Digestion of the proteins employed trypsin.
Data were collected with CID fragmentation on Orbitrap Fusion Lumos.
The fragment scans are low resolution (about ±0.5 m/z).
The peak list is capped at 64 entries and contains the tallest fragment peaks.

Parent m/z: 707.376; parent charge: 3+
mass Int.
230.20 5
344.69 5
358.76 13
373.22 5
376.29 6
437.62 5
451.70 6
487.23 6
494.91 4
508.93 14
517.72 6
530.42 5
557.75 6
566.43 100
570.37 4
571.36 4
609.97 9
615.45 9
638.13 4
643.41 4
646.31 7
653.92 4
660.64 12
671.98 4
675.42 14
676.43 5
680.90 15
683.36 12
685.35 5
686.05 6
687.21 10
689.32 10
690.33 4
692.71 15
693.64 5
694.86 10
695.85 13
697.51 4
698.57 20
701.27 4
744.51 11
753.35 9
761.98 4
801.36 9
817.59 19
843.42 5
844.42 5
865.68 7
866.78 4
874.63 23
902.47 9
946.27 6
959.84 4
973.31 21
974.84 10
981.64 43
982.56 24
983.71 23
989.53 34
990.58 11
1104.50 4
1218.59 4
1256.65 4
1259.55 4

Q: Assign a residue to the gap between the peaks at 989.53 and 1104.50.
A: The two peaks differ by 114.97; this matches aspartate (D), residue mass 115.03.

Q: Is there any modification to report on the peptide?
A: Yes. To be listed: a TMT 6/10/11-plex tag on the N-terminus and a TMT 6/10/11-plex tag on K1.

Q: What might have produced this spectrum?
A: [TMT6plex]-K[TMT6plex]EWNDSTSVQNPTR (99%)

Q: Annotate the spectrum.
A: 566.43 [b5^2] | 989.53 [y9] | 874.63 [b11^2 or a3] | 973.31 [b13^2] | 698.57 [b2-H2O] | 817.59 [b10^2] | 508.93 [b4^2] | 358.76 [b2^2] | 660.64 [b7^2] | 990.58 [y9 isotope] | 744.51 [b9-H2O^2] | 753.35 [b9^2] | 609.97 [y11^2 or b6^2] | 801.36 [y7] | 902.47 [y8 or b3] | 615.45 [y5] | 487.23 [y4] | 373.22 [y3] | 1104.50 [y10]

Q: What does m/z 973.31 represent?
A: m/z 973.31 is identified as b13^2, representing the first 13 residues (KEWNDSTSVQNPT), charge 2+.

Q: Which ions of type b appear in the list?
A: b2, b4, b5, b7, b9, b10 and b13.

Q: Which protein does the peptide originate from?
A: Deoxynucleoside triphosphate triphosphohydrolase SAMHD1 (SAMHD1, Q9Y3Z3), residues 596 to 609.